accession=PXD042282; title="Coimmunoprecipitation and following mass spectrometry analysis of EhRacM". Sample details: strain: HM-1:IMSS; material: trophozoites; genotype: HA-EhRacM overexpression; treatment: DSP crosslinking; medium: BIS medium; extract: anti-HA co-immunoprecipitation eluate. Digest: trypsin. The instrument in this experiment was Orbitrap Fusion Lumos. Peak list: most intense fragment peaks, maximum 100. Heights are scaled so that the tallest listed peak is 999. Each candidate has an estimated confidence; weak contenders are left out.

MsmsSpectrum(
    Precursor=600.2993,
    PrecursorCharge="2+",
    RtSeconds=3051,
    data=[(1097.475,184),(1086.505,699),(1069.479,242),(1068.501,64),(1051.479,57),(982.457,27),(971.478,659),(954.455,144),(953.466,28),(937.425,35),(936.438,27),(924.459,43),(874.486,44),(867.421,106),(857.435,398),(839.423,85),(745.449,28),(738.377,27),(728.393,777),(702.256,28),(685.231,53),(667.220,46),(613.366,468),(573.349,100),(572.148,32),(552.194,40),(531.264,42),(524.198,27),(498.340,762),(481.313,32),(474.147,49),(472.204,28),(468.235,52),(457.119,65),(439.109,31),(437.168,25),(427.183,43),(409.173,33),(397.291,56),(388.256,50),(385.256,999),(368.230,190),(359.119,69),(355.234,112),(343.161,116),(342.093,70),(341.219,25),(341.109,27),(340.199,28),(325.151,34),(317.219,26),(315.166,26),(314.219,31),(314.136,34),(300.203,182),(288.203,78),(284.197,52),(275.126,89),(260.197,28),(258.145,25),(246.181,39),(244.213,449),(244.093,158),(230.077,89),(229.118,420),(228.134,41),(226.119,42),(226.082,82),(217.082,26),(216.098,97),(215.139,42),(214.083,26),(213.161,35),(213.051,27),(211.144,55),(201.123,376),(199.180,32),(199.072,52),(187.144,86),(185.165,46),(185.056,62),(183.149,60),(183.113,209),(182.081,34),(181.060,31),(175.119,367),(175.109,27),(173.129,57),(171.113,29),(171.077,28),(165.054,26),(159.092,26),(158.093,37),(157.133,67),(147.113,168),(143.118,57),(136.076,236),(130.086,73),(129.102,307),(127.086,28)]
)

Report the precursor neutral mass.
Neutral mass = 2 × (m/z − 1.00728) = 1198.584 Da.

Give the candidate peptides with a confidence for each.
- LDNEDDLPLR (prob. 99%)

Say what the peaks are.
158.093 = y1-17, 175.119 = y1, 183.149 = internal LP-28, 201.123 = a2, 211.144 = internal LP, 216.098 = internal NE-28, 226.082 = internal NE-18, 229.118 = b2, 230.077 = internal DN, 244.093 = internal NE, 288.203 = y2, 315.166 = a3, 325.151 = b3-18, 341.109 = internal DNE-18, 343.161 = b3, 359.119 = internal DNE, 368.230 = y3-17, 385.256 = y3, 472.204 = b4, 474.147 = internal DNED, 481.313 = y4-17, 498.340 = y4, 613.366 = y5, 685.231 = b6-17, 702.256 = b6, 728.393 = y6, 839.423 = y7-18, 857.435 = y7, 953.466 = y8-18, 954.455 = y8-17, 971.478 = y8, 1068.501 = y9-18, 1069.479 = y9-17, 1086.505 = y9

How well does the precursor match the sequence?
m/z calculated: 600.2988. Resulting error: +0.9 ppm.

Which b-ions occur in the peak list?
b2, b3, b4 and b6.

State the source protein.
Calcium-regulated actin-bundling protein C-terminal domain-containing protein (EHI_004550, C4LYR5), residues 261 to 270; it is shared, with other genes numbering 2.